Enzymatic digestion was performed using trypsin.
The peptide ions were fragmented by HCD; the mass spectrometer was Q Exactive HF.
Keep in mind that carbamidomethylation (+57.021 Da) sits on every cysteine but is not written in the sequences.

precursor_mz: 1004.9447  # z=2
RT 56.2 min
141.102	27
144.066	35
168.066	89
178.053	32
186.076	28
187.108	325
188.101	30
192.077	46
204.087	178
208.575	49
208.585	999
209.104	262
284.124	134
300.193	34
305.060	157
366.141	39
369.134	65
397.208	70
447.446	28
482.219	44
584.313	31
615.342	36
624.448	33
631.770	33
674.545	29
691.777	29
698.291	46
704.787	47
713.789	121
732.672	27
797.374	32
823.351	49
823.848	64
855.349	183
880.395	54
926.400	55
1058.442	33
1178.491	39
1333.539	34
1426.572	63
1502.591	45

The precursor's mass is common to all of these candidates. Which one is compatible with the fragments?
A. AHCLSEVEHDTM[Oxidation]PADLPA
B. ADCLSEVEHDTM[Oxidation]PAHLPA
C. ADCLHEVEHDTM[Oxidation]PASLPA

Best fit: A

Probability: 99%
Matched peaks: {"y2": 187.11, "b2": 209.10, "b15++": 855.35, "internal-PAD": 284.12, "b12++": 713.79, "y4-H2O": 397.21, "b3": 369.13, "b12": 1426.57, "b8": 926.40, "b12-H2O++": 704.79, "b6": 698.29, "b4": 482.22, "b10": 1178.49, "y3": 300.19}